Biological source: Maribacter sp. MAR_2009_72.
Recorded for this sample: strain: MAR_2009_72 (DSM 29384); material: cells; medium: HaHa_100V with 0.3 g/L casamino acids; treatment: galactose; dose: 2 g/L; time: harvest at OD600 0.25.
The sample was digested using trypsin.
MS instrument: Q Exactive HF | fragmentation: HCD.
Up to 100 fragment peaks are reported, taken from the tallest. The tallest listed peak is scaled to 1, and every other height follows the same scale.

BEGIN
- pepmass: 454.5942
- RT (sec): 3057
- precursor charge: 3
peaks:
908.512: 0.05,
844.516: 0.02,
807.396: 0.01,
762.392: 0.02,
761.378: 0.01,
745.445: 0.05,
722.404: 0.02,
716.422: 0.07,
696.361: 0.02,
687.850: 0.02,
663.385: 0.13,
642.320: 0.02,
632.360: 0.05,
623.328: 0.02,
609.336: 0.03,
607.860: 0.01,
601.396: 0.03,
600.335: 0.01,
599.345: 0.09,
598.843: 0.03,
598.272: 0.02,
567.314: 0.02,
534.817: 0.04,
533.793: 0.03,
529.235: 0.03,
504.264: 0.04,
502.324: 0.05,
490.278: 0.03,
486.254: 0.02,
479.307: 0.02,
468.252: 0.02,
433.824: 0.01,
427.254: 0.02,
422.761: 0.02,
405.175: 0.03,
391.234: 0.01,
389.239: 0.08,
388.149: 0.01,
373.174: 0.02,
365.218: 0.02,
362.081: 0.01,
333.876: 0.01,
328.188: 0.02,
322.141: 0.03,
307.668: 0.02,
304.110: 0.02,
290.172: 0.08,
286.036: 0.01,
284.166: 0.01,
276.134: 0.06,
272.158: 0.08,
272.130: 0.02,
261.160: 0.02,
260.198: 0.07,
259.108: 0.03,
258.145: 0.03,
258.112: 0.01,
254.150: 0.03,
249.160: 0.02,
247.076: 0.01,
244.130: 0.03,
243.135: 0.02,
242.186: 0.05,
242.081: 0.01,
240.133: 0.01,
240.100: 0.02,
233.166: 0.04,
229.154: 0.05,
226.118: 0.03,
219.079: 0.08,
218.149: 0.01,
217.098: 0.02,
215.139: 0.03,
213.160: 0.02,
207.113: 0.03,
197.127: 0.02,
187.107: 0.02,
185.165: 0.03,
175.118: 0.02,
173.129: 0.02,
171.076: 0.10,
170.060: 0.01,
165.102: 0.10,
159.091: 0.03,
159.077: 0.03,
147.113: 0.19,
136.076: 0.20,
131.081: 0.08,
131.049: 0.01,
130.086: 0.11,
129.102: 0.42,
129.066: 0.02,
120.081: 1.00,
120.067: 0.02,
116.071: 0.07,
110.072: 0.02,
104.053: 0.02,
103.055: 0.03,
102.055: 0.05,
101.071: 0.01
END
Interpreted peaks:
147.113: y1 +K
601.396: y5
716.422: y6 +D
844.516: y7 +K
422.761: y7²⁺
479.307: y8²⁺ +L
607.860: y10²⁺ +QE
276.134: b2 +FQ
405.175: b3 +E
761.378: b6 +LKD
129.102: y1-H2O
130.086: y1-NH3
258.145: y2-H2O
598.843: y10-H2O²⁺
599.345: y10-NH3²⁺
259.108: b2-NH3
388.149: b3-NH3
534.817: b9-H2O²⁺
486.254: int ELKD
101.071: imm(Q)
102.055: imm(E)
120.081: imm(F)
Peptide call: FQELKDILVEK
ID confidence: 98%
Modified residues: none
Molecular formula: C63H104N14O19
Share of listed intensity explained: 47%
Backbone bonds with an ion: 7 of 10
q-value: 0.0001
Neutral mass: 1360.761 Da
Order taken from the database: I7-E10
Probably co-isolated: IKDNEFSAYLKDELK, 4+, precursor 453.99. Ions: b2 242.186, y2 260.198, y3 389.239, y4 504.264, y5 632.360, y6 745.445, y7 908.512